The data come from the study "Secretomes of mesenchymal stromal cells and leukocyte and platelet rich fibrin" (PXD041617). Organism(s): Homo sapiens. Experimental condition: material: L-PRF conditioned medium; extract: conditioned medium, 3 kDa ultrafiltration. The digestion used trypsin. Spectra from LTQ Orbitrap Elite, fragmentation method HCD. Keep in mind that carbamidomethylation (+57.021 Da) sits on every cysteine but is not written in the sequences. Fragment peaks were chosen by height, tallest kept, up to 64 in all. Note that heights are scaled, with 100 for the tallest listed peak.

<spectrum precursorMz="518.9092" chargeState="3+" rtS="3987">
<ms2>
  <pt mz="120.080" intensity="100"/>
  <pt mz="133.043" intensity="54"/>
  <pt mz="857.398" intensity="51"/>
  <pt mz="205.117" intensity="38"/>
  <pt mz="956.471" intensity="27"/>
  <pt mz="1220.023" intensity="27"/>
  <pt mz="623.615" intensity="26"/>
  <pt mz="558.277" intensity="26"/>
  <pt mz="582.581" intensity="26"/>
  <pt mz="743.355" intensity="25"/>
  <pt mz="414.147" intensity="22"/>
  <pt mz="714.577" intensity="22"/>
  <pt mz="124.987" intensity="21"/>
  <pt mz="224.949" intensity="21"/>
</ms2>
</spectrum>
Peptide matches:
1. SRWQQGNVFSCSV (prob. 90%)
Modifications: only the fixed ones
Molecular formula: C66H99N21O21S
Mass error: +0.8 ppm
Order not fixed by the main ion series: S1-Q4, Q5-G6, F9-C11, S12-V13
Peak annotations: 205.117 [y2], 558.277 [b4], 743.355 [b6], 857.398 [b7], 956.471 [b8], 120.080 [imm(F)], 133.043 [imm(C(cam))]